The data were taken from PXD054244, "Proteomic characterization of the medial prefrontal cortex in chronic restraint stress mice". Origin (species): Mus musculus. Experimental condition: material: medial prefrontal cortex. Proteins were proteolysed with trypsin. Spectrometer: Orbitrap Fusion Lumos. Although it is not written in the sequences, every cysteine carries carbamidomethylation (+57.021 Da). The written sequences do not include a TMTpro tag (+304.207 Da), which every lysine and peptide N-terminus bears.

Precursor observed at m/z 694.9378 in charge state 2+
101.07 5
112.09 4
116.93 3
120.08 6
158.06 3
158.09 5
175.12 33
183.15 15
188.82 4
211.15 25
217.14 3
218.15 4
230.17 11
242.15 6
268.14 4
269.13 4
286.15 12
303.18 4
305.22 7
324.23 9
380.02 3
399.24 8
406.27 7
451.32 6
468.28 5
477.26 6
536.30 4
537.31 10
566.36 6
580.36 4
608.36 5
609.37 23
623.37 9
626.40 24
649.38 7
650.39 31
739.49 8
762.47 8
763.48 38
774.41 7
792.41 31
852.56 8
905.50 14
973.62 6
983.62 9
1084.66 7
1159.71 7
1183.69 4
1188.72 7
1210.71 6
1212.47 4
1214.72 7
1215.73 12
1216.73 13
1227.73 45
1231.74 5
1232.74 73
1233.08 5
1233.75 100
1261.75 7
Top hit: TMLLPLLQR - 0.99
Formula: C57[13C]7H114N14[15N]2O15S
Calculated monoisotopic mass: 1387.8546 Da
Error: +4.7 ppm
Protein's organism: Mus musculus
Order not fixed by the main ion series: P5-L6
Ions assigned: imm. Q 101.07, imm. R-17 112.09, y1-17 158.09, y1 175.12, y2-17 286.15, y2 303.18, cleaved tag 305.22, int. LLP 324.23, y3-17 399.24, b1 406.27, b2 537.31, y5-17 609.37, y5 626.40, b3 650.39, y6 739.49, b4 763.48, y7 852.56, b6 973.62, y8 983.62